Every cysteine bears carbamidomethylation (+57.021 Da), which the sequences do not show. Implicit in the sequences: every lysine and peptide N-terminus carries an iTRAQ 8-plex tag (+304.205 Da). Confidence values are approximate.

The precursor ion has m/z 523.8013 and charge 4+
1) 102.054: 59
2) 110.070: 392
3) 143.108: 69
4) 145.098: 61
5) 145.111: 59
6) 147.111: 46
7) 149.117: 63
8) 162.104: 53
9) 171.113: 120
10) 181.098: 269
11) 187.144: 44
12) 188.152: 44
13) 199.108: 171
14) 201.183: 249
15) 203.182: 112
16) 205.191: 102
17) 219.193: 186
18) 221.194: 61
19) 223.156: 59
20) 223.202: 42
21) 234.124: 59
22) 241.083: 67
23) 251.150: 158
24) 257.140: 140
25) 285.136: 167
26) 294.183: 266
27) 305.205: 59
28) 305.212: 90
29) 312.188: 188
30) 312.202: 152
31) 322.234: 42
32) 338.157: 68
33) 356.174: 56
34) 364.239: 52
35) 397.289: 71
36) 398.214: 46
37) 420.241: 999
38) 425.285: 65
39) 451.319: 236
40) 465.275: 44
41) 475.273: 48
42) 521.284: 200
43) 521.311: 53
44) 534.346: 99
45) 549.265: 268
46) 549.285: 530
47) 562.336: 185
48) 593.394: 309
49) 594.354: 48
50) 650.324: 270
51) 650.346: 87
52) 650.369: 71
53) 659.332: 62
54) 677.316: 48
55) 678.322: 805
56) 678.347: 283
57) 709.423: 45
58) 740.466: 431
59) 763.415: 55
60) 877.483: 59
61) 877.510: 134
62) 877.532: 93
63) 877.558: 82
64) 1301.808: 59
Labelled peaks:
451.32	y1 +K
593.39	y3 +AA
740.47	y4 +F
877.51	y5 +H
1301.81	y9
420.24	b1 +D
549.29	b2 +E
678.32	b3 +E
594.35	y8-NH3++
521.28	a2
650.32	a3
171.11	internal-PT-CO
181.10	internal-PT-H2O
199.11	internal-PT
223.16	internal-LH-CO
251.15	internal-LH
257.14	internal-HF-CO
285.14	internal-HF
356.17	internal-HFA
562.34	internal-PTLLH
102.05	imm. E
110.07	imm. H
305.21	tag ion
Peptide candidates:
1. DEELPTLLHFAAK: 99%
Modified residues: only the fixed ones
Calculated mass: 2091.1826 Da
Mass error: -3.1 ppm
Intensity explained: 61%
Backbone bonds with an ion: 8 of 12
Order not shown by the fragments: P5-L8

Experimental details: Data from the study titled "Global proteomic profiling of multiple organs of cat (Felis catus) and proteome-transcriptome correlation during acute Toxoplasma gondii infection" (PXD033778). Origin (species): Felis catus. Sample details: time: 7 days post-infection. The sample was digested using trypsin. Spectra from TripleTOF 5600.